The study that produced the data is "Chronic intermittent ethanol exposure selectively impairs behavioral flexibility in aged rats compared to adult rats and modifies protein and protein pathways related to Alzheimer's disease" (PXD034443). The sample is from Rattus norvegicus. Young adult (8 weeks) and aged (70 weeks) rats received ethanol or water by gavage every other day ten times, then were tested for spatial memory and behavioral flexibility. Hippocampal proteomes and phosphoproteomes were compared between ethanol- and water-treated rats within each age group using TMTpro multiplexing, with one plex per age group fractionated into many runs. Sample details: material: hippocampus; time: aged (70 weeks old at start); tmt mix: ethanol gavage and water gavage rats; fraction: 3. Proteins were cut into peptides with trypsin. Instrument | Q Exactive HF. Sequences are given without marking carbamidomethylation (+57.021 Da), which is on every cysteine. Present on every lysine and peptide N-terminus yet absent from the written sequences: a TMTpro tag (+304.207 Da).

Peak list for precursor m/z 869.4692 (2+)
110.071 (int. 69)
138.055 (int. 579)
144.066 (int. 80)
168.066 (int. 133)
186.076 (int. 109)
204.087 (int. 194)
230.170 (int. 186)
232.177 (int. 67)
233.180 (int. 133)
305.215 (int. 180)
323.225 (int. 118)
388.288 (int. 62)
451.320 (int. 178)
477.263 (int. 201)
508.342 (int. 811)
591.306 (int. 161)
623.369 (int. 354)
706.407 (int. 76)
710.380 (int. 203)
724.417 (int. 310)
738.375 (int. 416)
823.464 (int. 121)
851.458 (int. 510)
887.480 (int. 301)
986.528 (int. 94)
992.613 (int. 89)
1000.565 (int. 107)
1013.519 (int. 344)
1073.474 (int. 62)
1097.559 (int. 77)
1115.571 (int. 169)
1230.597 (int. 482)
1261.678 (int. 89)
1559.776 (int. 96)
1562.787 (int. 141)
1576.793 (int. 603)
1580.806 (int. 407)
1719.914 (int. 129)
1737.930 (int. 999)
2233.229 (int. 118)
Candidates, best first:
* GDNFLYTN(+0.98)GK [0.99]
Modifications: deamidation on N8
Calculated monoisotopic mass: 1736.9230 Da
Error: +0.5 ppm
Intensity explained: 60%
Cleavages seen: 8 of 9
Assignments: 305.215 is cleaved tag, 451.320 is y1, 477.263 is b2, 508.342 is y2, 591.306 is b3, 623.369 is y3, 706.407 is y4-H2O, 710.380 is a4, 724.417 is y4, 738.375 is b4, 823.464 is a5, 851.458 is b5, 887.480 is y5, 1000.565 is y6, 1097.559 is b7-H2O, 1115.571 is b7, 1230.597 is b8, 1261.678 is y8, 1737.930 is precursor